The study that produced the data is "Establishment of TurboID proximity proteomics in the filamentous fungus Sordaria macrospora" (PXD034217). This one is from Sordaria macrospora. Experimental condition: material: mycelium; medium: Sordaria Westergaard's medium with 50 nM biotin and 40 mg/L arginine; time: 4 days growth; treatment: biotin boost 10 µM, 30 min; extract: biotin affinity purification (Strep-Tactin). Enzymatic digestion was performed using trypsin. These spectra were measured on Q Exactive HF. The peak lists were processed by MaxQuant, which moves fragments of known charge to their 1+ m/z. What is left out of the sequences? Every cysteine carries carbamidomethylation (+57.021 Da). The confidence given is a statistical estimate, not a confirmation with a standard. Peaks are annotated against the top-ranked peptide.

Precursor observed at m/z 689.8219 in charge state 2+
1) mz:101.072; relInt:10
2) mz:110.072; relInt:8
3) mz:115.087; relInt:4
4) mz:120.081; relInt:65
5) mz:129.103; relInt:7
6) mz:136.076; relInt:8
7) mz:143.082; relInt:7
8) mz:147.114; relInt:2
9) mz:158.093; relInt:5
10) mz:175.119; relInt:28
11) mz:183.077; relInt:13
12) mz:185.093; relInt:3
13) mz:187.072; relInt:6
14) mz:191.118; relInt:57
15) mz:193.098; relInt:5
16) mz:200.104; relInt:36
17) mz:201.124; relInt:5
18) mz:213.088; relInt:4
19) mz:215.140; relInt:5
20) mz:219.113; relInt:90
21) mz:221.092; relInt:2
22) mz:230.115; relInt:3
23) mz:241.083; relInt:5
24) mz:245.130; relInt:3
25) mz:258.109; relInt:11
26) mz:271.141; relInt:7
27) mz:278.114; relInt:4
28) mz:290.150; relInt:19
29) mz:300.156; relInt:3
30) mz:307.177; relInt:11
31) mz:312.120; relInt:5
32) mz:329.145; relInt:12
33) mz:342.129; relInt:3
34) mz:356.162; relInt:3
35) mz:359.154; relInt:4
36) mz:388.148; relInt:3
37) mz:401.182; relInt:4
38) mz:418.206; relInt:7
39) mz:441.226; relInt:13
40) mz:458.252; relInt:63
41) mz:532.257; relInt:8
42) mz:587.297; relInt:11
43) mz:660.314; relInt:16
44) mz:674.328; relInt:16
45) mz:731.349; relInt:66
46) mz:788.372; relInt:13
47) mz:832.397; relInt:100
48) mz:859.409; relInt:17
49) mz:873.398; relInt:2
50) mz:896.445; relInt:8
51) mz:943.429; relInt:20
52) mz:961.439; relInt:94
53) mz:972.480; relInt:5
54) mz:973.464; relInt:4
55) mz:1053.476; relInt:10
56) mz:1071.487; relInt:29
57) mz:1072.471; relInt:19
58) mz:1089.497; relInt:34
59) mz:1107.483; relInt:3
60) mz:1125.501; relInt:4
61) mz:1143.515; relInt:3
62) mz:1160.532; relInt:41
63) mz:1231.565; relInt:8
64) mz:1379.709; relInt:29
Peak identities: 175.119 (y1 +R); 458.252 (y3 +PW); 587.297 (y4 +E); 674.328 (y5 +S); 731.349 (y6 +G); 832.397 (y7 +T); 961.439 (y8 +E); 1089.497 (y9 +Q); 1160.532 (y10 +A); 1231.565 (y11 +A); 219.113 (b2 +FA); 290.150 (b3 +A); 418.206 (b4 +Q); 158.093 (y1-NH3); 441.226 (y3-NH3); 943.429 (y8-H2O); 1071.487 (y9-H2O); 1072.471 (y9-NH3); 1143.515 (y10-NH3); 401.182 (b4-NH3); 191.118 (a2); 115.087 (int(AA-CO)); 143.082 (int(AA)); 200.104 (int(AQ)); 230.115 (int(QE-CO)); 258.109 (int(QE)); 271.141 (int(AAQ)); 329.145 (int(AQE)); 359.154 (int(QET)); 101.072 (Q immonium); 120.081 (F immonium)
Call: FAAQETGSEPWR
How sure: 99%
Elemental formula: C61H87N17O20; Monoisotopic mass: 1377.6313 Da; Matched intensity: 79%; Cleavages seen: 10 of 11; Species: Sordaria macrospora; Observed mass: 1377.629 Da; Stretches of unproven order: P10-W11